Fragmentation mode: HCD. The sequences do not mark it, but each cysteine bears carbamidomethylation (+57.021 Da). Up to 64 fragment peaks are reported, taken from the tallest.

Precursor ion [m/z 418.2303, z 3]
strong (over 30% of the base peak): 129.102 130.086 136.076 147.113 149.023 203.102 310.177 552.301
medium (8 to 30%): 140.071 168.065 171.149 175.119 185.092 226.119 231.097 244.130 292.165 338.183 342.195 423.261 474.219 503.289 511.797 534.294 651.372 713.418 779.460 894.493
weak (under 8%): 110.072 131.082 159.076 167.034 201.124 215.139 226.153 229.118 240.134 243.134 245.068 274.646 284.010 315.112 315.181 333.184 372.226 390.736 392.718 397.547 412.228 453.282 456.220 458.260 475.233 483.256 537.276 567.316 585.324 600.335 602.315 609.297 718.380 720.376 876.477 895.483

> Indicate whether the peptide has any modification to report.
None to report.

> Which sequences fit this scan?
TEKDKVEIYK
Conf.: almost certain

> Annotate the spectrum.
{"129.102": "y1-18", "130.086": "y1-17", "136.076": "Y immonium", "147.113": "y1", "201.124": "int. VE-28", "203.102": "a2", "215.139": "int. EI-28", "229.118": "int. VE", "231.097": "b2", "243.134": "int. EI", "244.130": "int. KD", "292.165": "y2-18", "310.177": "y2", "342.195": "b6-18^2", "372.226": "int. KDK", "412.228": "precursor-18^3", "423.261": "y3", "474.219": "b4", "503.289": "y8-17^2", "511.797": "y8^2", "534.294": "y4-18", "552.301": "y4", "567.316": "y9-18^2", "602.315": "b5", "651.372": "y5", "779.460": "y6", "876.477": "y7-18", "894.493": "y7"}

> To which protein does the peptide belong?
Exosome complex component CSL4 (EXOSC1, Q9Y3B2), residues 111 to 120.